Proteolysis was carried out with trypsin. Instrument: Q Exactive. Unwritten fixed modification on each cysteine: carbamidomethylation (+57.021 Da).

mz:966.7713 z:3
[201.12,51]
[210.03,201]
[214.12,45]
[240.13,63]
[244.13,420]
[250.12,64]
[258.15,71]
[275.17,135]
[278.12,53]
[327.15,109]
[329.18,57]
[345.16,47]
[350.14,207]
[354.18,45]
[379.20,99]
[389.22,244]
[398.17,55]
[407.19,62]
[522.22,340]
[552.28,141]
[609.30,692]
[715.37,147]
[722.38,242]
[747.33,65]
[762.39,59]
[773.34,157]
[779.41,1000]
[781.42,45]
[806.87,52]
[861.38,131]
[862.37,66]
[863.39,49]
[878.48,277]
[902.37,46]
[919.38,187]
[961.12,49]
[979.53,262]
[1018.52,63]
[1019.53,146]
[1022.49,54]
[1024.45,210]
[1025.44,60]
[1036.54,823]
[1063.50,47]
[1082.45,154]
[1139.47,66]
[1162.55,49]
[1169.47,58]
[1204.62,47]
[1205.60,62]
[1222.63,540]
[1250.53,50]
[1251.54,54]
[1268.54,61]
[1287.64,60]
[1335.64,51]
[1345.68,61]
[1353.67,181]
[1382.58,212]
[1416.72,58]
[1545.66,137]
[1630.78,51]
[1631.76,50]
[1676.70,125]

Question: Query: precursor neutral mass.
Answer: 2897.292 Da, obtained as 3 × (m/z − 1.00728).

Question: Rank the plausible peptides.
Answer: TAAYDPGNEYSVNYMWGTVGIGYNQK
Confidence in the match: almost certain, 99%

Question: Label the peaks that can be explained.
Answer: 275.17 y2 | 389.22 y3 | 552.28 y4 | 609.30 y5 | 722.38 y6 | 779.41 y7 | 878.48 y8 | 979.53 y9 | 1036.54 y10 | 1222.63 y11 | 1353.67 y12 | 1630.78 y14 | 244.13 b3 | 407.19 b4 | 522.22 b5 | 919.38 b9 | 1082.45 b10 | 1169.47 b11 | 1268.54 b12 | 1382.58 b13 | 1545.66 b14 | 1676.70 b15 | 258.15 y2-NH3 | 762.39 y7-NH3 | 1018.52 y10-H2O | 1019.53 y10-NH3 | 1204.62 y11-H2O | 1205.60 y11-NH3 | 1335.64 y12-H2O | 902.37 b9-NH3 | 1250.53 b12-H2O | 1251.54 b12-NH3 | 379.20 a4 | 201.12 TV internal | 214.12 VN internal | 250.12 NY-CO internal | 278.12 NY internal | 327.15 WGT-H2O internal | 345.16 WGT internal | 350.14 AYD internal | 398.17 PGNE internal

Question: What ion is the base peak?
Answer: m/z 779.41 is y7: the last 7 residues (GIGYNQK), charge 1+.

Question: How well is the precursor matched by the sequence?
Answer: Theory gives m/z 966.7728; the error is then -1.6 ppm.

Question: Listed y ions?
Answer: y2, y3, y4, y5, y6, y7, y8, y9, y10, y11, y12 and y14.

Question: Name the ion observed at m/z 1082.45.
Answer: The signal at m/z 1082.45 is annotated b10: the first 10 residues (TAAYDPGNEY), charge 1+.